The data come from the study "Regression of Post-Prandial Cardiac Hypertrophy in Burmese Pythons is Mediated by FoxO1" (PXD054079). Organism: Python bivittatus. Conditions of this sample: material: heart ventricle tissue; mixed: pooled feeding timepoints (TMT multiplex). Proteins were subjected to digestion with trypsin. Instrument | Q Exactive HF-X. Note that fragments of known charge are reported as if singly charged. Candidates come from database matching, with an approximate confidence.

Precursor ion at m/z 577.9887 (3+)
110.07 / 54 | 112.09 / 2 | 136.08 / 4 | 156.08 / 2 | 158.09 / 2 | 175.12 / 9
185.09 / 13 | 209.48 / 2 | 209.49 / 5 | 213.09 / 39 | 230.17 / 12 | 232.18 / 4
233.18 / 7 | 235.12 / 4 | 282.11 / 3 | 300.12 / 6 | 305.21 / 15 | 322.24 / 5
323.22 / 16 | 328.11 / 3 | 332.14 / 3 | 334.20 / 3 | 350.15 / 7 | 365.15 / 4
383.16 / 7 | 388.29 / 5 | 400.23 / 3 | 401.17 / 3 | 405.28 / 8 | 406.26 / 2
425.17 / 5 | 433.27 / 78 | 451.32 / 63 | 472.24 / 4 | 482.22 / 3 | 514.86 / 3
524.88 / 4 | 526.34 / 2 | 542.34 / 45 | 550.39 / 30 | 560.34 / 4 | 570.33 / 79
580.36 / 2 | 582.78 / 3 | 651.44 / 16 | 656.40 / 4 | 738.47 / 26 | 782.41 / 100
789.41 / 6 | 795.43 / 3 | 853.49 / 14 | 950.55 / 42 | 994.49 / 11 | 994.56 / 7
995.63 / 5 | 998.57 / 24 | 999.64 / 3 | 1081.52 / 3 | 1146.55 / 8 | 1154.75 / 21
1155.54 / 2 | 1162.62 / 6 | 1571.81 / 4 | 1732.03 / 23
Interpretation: (+304.21)-QHPDPDSTVK(+304.21) (0.99)
Modifications: a TMTpro tag on the N-terminus and a TMTpro tag on K10
Chemical formula: C63[13C]14H124N16[15N]4O24
Monoisotopic mass: 1730.9448 Da
Precursor error: -0.3 ppm
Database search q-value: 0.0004
From protein: Lipopolysaccharide-responsive and beige-like anchor protein (LOC103048268, A0A9F2RA11)
Location: 722-731
Measured neutral mass: 1730.944 Da
Stretches of unproven order: none
Fragment ions: 110.07 is imm. H, 185.09 is int. PD-CO, 213.09 is int. PD, 235.12 is int. HP, 282.11 is int. PDS-H2O, 300.12 is int. PDS, 305.21 is intact tag, 328.11 is int. DPD, 334.20 is b_3++, 350.15 is int. HPD, 401.17 is int. PDST, 405.28 is a_1, 425.17 is int. PDPD, 433.27 is b_1, 451.32 is y_1, 542.34 is a_2, 550.39 is y_2, 570.33 is b_2, 582.78 is b_8-H2O++, 651.44 is y_3, 738.47 is y_4, 782.41 is b_4, 853.49 is y_5, 950.55 is y_6, 994.49 is b_6, 1081.52 is b_7, 1162.62 is y_8